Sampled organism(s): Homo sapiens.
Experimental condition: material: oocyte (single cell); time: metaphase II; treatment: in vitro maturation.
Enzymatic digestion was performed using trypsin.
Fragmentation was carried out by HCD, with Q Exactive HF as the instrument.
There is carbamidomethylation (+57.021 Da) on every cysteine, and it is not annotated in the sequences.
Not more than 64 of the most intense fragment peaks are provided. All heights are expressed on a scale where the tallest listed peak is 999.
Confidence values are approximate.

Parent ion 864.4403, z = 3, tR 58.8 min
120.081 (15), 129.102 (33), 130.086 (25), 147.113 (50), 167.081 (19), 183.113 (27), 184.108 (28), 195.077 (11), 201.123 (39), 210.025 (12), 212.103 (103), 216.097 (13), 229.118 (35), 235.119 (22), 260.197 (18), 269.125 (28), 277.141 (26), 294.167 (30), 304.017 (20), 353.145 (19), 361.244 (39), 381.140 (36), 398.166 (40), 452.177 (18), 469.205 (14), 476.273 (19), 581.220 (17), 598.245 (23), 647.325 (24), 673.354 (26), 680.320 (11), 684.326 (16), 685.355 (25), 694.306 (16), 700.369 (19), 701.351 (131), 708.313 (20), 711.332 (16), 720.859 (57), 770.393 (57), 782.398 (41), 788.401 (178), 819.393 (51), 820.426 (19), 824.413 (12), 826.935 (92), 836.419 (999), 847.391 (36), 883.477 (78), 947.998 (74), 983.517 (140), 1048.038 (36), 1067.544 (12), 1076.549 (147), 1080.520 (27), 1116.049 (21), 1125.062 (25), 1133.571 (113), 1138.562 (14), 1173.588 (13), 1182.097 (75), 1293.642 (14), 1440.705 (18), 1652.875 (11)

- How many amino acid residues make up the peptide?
  The peptide has 23 residues.

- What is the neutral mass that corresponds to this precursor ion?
  The m/z less the proton mass (1.00728), all multiplied by 3, is 2590.299 Da.

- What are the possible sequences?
  1) LDPNGEAEILVFGRPSYQEDTIK [0.99]

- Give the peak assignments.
    120.081 F immonium
  129.102 y1-H2O
  130.086 y1-NH3
  147.113 y1
  201.123 a2
  229.118 b2
  260.197 y2
  269.125 int. PNG
  361.244 y3
  398.166 int. PNGE
  469.205 int. PNGEA
  476.273 y4
  598.245 int. PNGEAE
  647.325 y11++
  720.859 y12++
  770.393 y13++
  788.401 y21+++
  826.935 y14++
  883.477 y15++
  947.998 y16++
  983.517 y17++
  1048.038 y18++
  1067.544 y19-H2O++
  1076.549 y19++
  1080.520 y9
  1125.062 y20-NH3++
  1133.571 y20++
  1173.588 y21-NH3++
  1182.097 y21++
  1293.642 y11
  1440.705 y12
  1652.875 y14